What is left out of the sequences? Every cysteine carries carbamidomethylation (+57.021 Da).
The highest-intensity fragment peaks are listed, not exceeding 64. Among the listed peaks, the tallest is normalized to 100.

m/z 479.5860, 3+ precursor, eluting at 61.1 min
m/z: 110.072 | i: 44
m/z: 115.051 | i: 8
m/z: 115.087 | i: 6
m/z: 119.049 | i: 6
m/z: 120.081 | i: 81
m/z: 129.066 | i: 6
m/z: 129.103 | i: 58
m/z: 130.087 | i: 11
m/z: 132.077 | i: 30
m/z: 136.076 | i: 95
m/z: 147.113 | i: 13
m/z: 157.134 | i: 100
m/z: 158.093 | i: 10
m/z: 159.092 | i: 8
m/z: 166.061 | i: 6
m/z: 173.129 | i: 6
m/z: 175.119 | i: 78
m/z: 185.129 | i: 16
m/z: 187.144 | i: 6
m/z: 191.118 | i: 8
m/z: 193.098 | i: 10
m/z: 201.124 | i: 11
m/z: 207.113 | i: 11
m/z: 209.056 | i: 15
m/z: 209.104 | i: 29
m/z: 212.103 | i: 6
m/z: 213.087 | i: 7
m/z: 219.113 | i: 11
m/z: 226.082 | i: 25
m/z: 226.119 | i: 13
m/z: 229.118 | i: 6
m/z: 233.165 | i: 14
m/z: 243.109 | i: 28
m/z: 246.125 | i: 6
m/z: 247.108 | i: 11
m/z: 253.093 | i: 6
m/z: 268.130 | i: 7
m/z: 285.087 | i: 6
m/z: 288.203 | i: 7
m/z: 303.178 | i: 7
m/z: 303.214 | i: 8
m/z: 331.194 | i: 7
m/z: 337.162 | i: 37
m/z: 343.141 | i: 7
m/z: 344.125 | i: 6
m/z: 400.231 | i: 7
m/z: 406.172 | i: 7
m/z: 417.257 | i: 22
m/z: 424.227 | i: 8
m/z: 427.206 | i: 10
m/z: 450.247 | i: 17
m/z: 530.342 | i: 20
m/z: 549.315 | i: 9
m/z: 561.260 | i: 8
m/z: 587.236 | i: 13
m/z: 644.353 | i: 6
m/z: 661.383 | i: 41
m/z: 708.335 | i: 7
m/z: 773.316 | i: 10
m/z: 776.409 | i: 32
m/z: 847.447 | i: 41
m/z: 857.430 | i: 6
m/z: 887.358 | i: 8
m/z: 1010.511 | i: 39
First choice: AINQYADMLNKR, probability 99%
Chemical formula: C61H101N19O19S
Calculated mass: 1435.7242 Da
Error: +8.3 ppm
Explained intensity: 47%
Organism: Mus musculus
Neutral mass: 1435.736 Da
Stretches of unproven order: A1-I2, N3-Q4
Ion assignments: immonium Y at 136.076, a2 at 157.134, y1-NH3 at 158.093, y1 at 175.119, b2 at 185.129, int. NQ at 243.109, y2 at 303.214, y5 2+ at 331.194, y3-NH3 at 400.231, int. NQY at 406.172, y3 at 417.257, y7 2+ at 424.227, y4 at 530.342, y5-NH3 at 644.353, y5 at 661.383, y6 at 776.409, y7 at 847.447, y8 at 1010.511

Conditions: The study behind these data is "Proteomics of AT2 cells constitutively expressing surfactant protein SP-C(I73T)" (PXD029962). Material from Mus musculus was analysed. AT2 cells isolated, proteins extracted by MPLEx, reduced, alkylated, trypsin digested, C18 desalted; nanoLC (70 cm C18) on Q Exactive HF-X, data-dependent HCD, label-free. Conditions of this sample: strain: C57BL/6J; material: isolated lung alveolar type 2 cells; genotype: Sftpc I73T knock-in (I73T/CreERT). Enzyme used for proteolysis: trypsin. These are HCD spectra.